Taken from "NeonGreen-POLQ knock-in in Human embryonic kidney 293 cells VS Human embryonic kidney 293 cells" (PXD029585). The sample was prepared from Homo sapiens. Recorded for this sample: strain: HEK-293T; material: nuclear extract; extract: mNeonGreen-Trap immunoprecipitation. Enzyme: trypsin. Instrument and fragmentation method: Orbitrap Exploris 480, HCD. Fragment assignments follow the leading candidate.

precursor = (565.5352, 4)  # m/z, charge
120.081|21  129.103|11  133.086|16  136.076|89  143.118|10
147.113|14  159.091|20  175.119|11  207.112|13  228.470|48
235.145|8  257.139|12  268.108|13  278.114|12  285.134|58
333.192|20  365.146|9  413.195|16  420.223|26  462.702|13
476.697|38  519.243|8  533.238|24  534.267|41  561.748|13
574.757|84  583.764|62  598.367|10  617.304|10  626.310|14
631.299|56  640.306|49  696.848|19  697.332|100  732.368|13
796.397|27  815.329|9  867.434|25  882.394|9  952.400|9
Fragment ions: 147.113 y1 +K, 333.192 y2 +W, 420.223 y3 +S, 534.267 y4 +N, 697.332 y5 +Y, 796.397 y6 +V, 867.434 y7 +A, 285.134 b2 +FH, 413.195 b3 +Q, 815.329 b7, 476.697 b8^2+ +H, 533.238 b9^2+ +L, 583.764 b10^2+ +T, 640.306 b11^2+ +L, 696.848 b12^2+ +L, 732.368 b13^2+ +A, 129.103 y1-18, 574.757 b10-18^2+, 631.299 b11-18^2+, 257.139 a2, 278.114 int(YN), 365.146 int(YNS), 120.081 F immonium, 136.076 Y immonium, 159.091 W immonium
Proposed peptide: FHQTEGDHLTLLAVYNSWK (0.99)
Chemical formula: C104H151N27O30 | Theoretical neutral mass: 2258.1120 Da | Cleavages seen: 14 of 18 | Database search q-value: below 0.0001 | Measured neutral mass: 2258.112 Da | Order not fixed by the main ion series: F1-H2, T4-D7